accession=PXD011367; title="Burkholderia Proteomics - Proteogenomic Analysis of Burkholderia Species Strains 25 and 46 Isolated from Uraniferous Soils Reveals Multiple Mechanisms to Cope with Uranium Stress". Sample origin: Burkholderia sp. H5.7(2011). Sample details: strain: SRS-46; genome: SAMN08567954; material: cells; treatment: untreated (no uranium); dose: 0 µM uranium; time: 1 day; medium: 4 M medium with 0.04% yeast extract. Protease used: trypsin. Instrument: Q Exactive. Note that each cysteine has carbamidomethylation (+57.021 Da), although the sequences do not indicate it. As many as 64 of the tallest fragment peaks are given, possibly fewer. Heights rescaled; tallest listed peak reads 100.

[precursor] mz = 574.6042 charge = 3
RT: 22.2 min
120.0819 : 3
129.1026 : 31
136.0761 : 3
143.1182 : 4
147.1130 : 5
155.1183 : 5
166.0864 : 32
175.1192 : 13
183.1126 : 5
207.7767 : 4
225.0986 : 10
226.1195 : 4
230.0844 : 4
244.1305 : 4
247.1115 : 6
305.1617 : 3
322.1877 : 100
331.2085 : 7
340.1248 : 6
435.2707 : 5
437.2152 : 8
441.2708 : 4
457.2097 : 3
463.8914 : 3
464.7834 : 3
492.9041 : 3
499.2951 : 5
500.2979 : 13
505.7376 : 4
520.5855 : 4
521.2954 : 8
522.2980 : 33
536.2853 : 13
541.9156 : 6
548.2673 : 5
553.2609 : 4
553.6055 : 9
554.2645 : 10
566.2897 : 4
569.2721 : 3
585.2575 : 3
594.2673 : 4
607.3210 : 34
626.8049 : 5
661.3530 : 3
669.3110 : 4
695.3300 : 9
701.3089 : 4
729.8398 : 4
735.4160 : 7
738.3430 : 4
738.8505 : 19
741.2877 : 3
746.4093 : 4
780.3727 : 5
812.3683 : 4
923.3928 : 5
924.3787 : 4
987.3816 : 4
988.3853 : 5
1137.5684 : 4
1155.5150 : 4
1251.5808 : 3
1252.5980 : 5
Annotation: 175.1192 is y1 | 322.1877 is y2 | 437.2152 is y3 | 536.2853 is y4 | 607.3210 is y5 | 735.4160 is y6 | 738.3430 is y13^2+ | 247.1115 is b2 | 987.3816 is b9 | 305.1617 is y2-NH3 | 729.8398 is y13-NH3^2+ | 183.1126 is b2-CH4SO | 923.3928 is b9-CH4SO | 340.1248 is internal-SHD | 120.0819 is F immonium | 988.3853 is b9 isotope
Assignment: VM(+15.99)SHDATNDKAVDFR
Confidence: near certain
Mods: oxidation on M2; Precursor mass error: +4.0 ppm; Bond coverage: 7 of 14; Order not shown by the fragments: V1-M2, S3-D9